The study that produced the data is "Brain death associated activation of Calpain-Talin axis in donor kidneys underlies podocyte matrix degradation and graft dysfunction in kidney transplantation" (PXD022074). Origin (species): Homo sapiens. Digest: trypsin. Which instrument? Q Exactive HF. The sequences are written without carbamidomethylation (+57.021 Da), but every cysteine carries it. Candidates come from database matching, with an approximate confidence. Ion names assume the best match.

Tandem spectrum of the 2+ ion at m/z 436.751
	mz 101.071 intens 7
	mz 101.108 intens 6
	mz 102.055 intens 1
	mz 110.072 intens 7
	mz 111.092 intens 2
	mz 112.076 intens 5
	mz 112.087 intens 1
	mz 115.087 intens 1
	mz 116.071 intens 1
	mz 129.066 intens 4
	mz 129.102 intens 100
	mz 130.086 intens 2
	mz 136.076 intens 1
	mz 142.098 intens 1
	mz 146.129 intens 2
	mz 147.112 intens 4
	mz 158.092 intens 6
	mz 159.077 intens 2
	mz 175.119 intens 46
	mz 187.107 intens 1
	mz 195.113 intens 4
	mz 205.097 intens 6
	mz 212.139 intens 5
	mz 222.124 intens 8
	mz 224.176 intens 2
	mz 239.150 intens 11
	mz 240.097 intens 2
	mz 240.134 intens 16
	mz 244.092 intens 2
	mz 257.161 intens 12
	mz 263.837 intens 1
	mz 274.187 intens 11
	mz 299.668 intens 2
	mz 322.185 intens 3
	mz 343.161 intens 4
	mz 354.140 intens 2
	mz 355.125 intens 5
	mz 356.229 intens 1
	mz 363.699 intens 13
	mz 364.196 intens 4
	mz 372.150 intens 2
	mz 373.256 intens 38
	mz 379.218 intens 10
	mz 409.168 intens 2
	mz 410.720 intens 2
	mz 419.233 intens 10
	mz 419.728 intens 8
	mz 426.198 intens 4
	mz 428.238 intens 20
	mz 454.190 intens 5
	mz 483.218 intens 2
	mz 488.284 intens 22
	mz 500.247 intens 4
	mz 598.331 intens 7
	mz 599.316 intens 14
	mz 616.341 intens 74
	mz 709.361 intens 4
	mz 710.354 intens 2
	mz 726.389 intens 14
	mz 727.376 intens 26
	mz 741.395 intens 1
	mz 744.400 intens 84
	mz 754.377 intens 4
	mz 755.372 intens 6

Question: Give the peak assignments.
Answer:
175.119  y1 +R
274.187  y2 +V
373.256  y3 +V
488.284  y4 +D
616.341  y5 +Q
744.400  y6 +Q
257.161  b2 +KQ
500.247  b4 +QD
599.316  b5 +V
158.092  y1-NH3
356.229  y3-NH3
598.331  y5-H2O
299.668  y5-H2O++
726.389  y6-H2O
727.376  y6-NH3
363.699  y6-H2O++
239.150  b2-H2O
240.134  b2-NH3
483.218  b4-NH3
101.108  a1
428.238  precursor-NH3++
244.092  int QD
343.161  int QDV
372.150  int QQD
101.071  imm. Q
112.087  imm. R-NH3

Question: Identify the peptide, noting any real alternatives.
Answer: KQQDVVR
How sure: confident

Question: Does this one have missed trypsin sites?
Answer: 1; cleavage was missed after K1.

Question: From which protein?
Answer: SH3 domain-binding glutamic acid-rich-like protein 2 (SH3BGRL2, Q9UJC5), residues 19 to 25.

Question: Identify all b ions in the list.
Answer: b2, b4 and b5.